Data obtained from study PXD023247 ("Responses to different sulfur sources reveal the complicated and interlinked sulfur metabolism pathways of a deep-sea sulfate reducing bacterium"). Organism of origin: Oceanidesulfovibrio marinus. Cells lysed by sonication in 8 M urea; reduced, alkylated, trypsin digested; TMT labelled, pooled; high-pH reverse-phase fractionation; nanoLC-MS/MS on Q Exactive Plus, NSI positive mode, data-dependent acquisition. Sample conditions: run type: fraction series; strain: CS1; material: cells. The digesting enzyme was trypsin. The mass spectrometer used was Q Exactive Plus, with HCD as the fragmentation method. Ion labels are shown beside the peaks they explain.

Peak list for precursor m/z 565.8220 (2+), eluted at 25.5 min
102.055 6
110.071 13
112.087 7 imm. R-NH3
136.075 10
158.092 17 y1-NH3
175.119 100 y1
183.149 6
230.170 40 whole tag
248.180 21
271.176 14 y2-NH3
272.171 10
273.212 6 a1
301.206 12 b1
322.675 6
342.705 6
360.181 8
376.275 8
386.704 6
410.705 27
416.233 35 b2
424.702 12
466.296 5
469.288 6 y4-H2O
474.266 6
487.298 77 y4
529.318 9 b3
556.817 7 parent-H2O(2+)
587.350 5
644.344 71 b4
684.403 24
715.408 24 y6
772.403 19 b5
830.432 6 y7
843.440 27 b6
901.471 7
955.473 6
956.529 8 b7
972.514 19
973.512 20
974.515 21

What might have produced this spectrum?
(tmt)-ADLDQALR, 0.99